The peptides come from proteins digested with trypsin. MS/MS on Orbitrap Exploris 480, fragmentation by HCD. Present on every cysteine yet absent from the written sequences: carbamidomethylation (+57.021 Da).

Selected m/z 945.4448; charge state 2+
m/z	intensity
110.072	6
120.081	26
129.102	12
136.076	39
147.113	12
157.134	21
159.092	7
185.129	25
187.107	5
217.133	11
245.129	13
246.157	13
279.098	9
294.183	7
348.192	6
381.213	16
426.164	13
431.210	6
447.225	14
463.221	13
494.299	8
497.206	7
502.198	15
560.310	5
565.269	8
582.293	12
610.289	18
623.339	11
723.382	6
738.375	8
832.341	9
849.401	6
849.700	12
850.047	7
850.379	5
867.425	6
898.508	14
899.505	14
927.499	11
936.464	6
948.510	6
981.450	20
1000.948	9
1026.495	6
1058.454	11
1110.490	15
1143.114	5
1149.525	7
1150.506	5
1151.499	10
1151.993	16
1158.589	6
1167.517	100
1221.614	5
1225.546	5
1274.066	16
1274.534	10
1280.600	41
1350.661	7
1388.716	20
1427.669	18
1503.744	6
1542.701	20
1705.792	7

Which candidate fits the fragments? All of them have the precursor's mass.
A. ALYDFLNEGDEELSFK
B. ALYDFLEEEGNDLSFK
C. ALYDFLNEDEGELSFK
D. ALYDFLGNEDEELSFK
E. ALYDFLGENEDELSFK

Answer: E

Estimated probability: 0.99
Peak identities: 120.08 [imm F], 129.10 [y1-H2O], 136.08 [imm Y], 147.11 [y1], 157.13 [a2], 185.13 [b2], 279.10 [int. YD], 294.18 [y2], 348.19 [b3], 381.21 [y3], 426.16 [int. YDF], 447.23 [int. FLGE], 463.22 [b4], 494.30 [y4], 582.29 [a5], 610.29 [b5], 623.34 [y5], 723.38 [b6], 738.38 [y6], 849.40 [y7-H2O], 850.38 [y7-NH3], 867.43 [y7], 981.45 [y8], 1110.49 [y9], 1149.53 [y10-H2O], 1150.51 [y10-NH3], 1167.52 [y10], 1280.60 [y11], 1427.67 [y12], 1542.70 [y13], 1705.79 [y14]